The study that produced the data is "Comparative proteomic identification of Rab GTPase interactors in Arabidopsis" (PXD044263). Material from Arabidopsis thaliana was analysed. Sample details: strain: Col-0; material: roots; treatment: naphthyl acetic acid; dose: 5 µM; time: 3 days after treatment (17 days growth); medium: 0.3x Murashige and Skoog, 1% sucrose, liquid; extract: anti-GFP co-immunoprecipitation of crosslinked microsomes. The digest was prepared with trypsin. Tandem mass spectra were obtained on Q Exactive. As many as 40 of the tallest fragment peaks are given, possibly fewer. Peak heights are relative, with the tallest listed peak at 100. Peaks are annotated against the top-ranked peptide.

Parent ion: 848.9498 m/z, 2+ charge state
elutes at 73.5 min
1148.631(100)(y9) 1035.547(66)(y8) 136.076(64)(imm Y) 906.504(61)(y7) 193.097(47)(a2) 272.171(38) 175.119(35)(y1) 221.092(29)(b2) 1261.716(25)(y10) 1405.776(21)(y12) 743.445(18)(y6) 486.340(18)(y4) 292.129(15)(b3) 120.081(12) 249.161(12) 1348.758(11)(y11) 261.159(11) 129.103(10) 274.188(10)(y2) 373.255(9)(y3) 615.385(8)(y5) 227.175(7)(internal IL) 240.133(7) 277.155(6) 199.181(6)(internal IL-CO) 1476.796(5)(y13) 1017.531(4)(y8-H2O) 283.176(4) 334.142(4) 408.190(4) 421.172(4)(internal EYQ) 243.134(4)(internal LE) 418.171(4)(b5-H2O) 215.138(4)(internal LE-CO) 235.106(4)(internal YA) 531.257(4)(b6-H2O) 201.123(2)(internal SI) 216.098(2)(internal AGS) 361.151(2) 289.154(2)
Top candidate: GYAGSILEYQELVVR
Match probability: 0.99
Could also be: -
Formula: C77H121N19O24
Calculated mass: 1695.8832 Da
Matched intensity: 84%
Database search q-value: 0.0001